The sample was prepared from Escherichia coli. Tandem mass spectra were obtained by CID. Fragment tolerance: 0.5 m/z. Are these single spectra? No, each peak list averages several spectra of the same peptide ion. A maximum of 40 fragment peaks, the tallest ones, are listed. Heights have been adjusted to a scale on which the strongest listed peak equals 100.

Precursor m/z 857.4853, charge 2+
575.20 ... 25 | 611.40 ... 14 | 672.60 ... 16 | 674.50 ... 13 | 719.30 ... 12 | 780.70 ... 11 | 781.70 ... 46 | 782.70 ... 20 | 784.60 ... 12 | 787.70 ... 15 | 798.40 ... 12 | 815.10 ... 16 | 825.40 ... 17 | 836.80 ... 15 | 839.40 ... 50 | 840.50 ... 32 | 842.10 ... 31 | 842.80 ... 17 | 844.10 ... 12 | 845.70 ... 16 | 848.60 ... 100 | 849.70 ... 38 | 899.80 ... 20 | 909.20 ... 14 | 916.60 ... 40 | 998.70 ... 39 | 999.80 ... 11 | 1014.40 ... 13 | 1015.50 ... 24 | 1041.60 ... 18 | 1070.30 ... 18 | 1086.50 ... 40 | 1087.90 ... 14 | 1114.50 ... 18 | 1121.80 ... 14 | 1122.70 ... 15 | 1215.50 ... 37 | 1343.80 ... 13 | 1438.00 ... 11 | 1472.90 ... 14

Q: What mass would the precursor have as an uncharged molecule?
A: Mass (neutral) 1712.956 Da, computed as (m/z − 1.00728) × 2.

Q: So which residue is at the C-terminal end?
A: Lysine, i.e. K.

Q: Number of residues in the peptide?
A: It has 15 residues.

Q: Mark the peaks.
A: y5 575.20; y6 +V 674.50; y8 +EI 916.60; y9 +V 1015.50; y10 +A 1086.50; y11 +E 1215.50; y12 +K 1343.80; y12^2 672.60; y13 +E 1472.90; b7 798.40; b14^2 or y14-H2O^2 784.60; parent-H2O^2 848.60

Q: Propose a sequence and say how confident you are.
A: QIEKEAVEIVSEVLK
Confidence: very strong, 99%
Close rivals: none

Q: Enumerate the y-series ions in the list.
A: y5, y6, y8, y9, y10, y11, y12 and y13.

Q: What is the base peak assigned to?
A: m/z 848.60 is identified as parent-H2O^2, representing the whole peptide after loss of water.

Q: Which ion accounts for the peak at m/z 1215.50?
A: That's y11 at m/z 1215.50, in other words the last 11 residues (EAVEIVSEVLK), charge 1+.

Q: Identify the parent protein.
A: Phosphoglucomutase (pgm, P36938), residues 530 to 544.